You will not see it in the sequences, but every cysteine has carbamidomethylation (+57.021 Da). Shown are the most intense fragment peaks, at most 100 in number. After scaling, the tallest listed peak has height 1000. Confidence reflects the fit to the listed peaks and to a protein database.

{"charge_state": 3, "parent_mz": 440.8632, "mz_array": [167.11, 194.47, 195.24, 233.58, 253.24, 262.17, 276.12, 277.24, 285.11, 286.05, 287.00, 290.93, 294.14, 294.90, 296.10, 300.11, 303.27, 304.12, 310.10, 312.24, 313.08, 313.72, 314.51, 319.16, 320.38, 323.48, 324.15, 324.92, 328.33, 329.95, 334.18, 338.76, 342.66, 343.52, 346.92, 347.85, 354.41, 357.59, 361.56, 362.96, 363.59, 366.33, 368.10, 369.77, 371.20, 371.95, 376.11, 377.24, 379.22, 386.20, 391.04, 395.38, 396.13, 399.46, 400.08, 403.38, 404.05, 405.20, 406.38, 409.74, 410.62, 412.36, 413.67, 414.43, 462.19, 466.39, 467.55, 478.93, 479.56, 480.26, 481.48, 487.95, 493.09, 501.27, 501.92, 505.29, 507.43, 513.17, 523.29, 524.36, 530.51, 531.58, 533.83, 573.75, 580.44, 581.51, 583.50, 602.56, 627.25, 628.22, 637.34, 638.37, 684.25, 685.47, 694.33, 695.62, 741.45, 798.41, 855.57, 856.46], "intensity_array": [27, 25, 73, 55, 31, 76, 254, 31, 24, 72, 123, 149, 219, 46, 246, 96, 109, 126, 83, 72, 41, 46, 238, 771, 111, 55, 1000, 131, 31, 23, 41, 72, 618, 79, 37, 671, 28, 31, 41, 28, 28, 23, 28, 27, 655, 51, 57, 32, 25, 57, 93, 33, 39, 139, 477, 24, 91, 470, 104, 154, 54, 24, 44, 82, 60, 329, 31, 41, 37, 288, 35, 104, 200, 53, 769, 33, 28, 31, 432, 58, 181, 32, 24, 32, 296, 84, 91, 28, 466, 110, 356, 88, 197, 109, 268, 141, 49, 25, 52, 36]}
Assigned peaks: y2 262.17; a2 296.10; b2 324.15; y6^2 347.85; b6-H3PO4^2 379.22; b3-H2O 462.19; y4 466.39; y4 13C 467.55; b3 480.26; b8^2 530.51; b9^2 573.75; b4 627.25; b4 13C 628.22; y6 694.33
Possible identities:
#1 S(ph)RRFDLGM(ox)SR (80%)

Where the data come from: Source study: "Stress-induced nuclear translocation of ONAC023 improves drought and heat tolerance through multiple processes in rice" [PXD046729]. Biological source: Oryza sativa. Sample details: strain: Zhonghua 11 (japonica); material: seedlings; extract: anti-FLAG immunoprecipitation, in-gel trypsin digest. Acquisition instrument: LTQ Orbitrap Velos. Low-resolution MS/MS; allow 0.5 m/z on fragment masses.